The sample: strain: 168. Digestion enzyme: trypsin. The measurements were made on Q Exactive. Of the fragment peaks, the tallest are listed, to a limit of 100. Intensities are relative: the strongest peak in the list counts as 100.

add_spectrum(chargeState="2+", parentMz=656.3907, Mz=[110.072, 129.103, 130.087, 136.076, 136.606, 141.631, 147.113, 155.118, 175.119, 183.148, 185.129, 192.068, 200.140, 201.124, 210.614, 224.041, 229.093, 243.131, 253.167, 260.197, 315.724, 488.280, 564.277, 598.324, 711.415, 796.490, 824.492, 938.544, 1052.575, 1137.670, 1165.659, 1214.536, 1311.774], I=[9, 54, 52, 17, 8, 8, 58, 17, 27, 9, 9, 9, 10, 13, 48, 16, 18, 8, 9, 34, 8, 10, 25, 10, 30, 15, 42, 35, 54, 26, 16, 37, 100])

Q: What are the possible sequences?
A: IRAQELINNLK 0.99

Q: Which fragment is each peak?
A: 129.103: y1-H2O | 130.087: y1-NH3 | 147.113: y1 | 229.093: int NN | 243.131: int EL | 253.167: b2-NH3 | 260.197: y2 | 488.280: y4 | 598.324: b5 | 711.415: b6 | 824.492: b7 | 938.544: b8 | 1052.575: b9 | 1137.670: a10 | 1165.659: b10 | 1311.774: parent

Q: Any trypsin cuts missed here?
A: Yes, 1; the enzyme did not cut after R2.

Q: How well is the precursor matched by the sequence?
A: By calculation the m/z is 656.3908, which means an error of -0.1 ppm.